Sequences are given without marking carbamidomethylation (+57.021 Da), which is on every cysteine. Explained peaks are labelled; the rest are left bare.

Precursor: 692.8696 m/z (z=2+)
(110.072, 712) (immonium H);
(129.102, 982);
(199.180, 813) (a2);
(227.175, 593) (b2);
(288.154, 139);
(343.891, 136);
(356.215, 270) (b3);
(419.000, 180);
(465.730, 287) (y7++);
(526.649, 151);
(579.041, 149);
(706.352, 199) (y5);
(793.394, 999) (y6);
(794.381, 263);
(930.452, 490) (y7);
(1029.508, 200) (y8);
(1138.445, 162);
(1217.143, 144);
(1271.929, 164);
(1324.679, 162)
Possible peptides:
* LLEVHSQFQQR: 0.99
Modifications: none | Formula: C61H97N19O18 | Monoisotopic mass: 1383.7259 Da | Error: -0.9 ppm | Share of listed intensity explained: 63% | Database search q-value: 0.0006 | Source protein: Keratin, type I cytoskeletal 9 isoform X1 (LOC106592691, A0ABM3E4I6) | Protein's organism: Salmo salar

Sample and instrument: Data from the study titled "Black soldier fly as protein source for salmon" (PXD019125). This one is from Salmo salar. Experimental condition: material: skin mucus; time: 7 weeks of feeding. The protease used was trypsin. MS/MS on Q Exactive, fragmentation by HCD.